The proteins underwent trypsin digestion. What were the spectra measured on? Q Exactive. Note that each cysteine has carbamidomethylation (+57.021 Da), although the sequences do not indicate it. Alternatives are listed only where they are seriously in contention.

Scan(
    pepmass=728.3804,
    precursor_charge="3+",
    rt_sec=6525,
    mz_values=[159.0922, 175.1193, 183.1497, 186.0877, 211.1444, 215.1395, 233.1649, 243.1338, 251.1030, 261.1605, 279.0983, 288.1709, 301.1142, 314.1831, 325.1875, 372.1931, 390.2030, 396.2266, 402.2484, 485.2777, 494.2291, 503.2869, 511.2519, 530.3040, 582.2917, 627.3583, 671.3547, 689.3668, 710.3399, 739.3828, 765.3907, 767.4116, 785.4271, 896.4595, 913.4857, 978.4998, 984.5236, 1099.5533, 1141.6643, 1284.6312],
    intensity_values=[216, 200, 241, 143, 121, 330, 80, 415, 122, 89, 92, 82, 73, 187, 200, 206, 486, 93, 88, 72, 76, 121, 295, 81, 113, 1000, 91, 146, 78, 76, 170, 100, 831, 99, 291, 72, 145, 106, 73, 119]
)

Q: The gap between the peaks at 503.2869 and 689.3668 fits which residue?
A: That is a gap of 186.0799, so it matches tryptophan (W) (residue mass 186.0793).

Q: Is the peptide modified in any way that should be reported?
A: No reportable modification.

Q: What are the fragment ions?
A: 175.1193 y(1), 402.2484 y(3), 530.3040 y(4), 627.3583 y(5), 314.1831 y(5)^2, 785.4271 y(7), 913.4857 y(8), 984.5236 y(9), 1099.5533 y(10), 1284.6312 y(12), 243.1338 b(2), 390.2030 b(3), 503.2869 b(4), 689.3668 b(5), 767.4116 y(7)-H2O, 896.4595 y(8)-NH3, 372.1931 b(3)-H2O, 485.2777 b(4)-H2O, 671.3547 b(5)-H2O, 215.1395 a(2), 183.1497 int. PI-CO, 186.0877 int. NA, 211.1444 int. PI, 233.1649 int. LF-CO, 261.1605 int. LF, 301.1142 int. NAD, 325.1875 int. PIN, 396.2266 int. PINA, 511.2519 int. PINAD, 582.2917 int. PINADA, 159.0922 imm W

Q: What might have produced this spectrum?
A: ELFLWPINADAQGTPQQVR
Match probability: 99%

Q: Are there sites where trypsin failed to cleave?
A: There are none.

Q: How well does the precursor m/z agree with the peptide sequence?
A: theoretical_mz=728.3796; error=+1.0 ppm.